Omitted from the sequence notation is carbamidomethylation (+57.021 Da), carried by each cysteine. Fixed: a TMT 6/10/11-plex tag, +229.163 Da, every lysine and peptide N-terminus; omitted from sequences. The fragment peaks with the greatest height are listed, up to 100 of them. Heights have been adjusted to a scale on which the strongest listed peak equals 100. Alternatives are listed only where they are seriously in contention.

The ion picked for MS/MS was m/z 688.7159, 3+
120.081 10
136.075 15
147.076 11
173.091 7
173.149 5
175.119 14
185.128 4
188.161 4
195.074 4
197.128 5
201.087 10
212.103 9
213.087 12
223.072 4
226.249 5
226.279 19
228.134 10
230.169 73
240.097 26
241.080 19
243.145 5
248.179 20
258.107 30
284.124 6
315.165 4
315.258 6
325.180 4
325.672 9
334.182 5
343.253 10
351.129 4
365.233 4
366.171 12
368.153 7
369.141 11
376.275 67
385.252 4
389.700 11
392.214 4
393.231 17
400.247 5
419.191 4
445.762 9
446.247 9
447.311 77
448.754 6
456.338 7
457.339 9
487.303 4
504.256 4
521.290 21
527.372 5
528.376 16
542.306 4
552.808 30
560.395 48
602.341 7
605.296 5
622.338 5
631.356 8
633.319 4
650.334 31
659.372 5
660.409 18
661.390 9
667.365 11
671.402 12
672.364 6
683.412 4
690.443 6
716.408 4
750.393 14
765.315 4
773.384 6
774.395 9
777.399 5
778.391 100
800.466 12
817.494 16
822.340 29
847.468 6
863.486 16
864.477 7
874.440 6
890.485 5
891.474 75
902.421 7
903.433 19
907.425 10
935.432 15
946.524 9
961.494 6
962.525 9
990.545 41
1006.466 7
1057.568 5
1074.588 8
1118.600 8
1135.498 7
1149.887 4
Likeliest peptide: YQEQLVQEQELAK
Confidence: secure, 99%
Chemical formula: C86[13C]8H152N20[15N]2O29; Monoisotopic mass: 2063.1305 Da; Error: -2.2 ppm; Organism: Homo sapiens; Precursor neutral mass: 2063.126 Da; Stretches of unproven order: Q9-E10
Peak identities: 136.075 immonium Y; 185.128 internal LA; 228.134 internal VQ; 230.169 whole tag; 240.097 internal QE-H2O; 258.107 internal QE; 365.233 a1; 376.275 y1; 393.231 b1; 400.247 y5-H2O^2+; 447.311 y2; 521.290 b2; 560.395 y3; 622.338 a3; 650.334 b3; 750.393 a4; 778.391 b4; 800.466 y5-NH3; 817.494 y5; 874.440 b5-NH3; 891.474 b5; 990.545 b6; 1057.568 y7-NH3; 1074.588 y7; 1118.600 b7

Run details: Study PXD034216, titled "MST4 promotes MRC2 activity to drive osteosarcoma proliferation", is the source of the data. Origin (species): Homo sapiens. Recorded for this sample: strain: SaOS-2; material: osteosarcoma cells; tmt mix: MST4 overexpression and empty vector control, three replicates each. The proteins underwent trypsin digestion. Spectra were recorded on Orbitrap Fusion using HCD fragmentation.